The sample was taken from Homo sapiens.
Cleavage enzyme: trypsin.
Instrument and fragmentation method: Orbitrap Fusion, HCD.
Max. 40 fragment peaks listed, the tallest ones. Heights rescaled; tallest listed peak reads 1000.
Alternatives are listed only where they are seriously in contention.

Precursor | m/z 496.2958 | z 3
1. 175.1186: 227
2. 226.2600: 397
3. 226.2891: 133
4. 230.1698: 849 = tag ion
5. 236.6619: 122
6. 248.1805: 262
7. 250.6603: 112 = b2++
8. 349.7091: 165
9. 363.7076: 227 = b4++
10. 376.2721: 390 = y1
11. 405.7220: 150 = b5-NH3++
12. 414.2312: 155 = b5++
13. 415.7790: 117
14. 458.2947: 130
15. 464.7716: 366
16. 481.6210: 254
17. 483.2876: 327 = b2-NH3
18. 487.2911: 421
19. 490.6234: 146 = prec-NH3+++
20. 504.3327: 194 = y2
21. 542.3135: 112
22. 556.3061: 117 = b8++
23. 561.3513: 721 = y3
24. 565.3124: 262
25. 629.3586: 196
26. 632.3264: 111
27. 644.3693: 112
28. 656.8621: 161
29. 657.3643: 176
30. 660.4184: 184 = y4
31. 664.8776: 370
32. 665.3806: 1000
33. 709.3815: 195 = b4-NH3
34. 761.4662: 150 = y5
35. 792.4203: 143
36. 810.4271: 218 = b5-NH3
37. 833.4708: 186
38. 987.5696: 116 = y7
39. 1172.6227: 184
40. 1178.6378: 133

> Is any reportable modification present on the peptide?
Yes, report a TMT 6/10/11-plex tag on the N-terminus and a TMT 6/10/11-plex tag on K9.

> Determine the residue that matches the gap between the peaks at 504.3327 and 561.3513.
The observed gap, 57.0186, agrees with the residue mass of glycine (G), 57.0215.

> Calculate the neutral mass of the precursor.
The neutral mass is 1485.866 Da, from (m/z − 1.00728) × 3.

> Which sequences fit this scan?
[TMT6plex]-NRPETVGQK[TMT6plex], probability 99%

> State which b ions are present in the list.
b2, b4, b5 and b8.

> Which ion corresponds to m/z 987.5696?
Peak m/z 987.5696 -> y7: the last 7 residues (PETVGQK), charge 1+.

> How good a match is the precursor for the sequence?
The theoretical value, m/z 496.2963, yields a relative error of -0.9 ppm.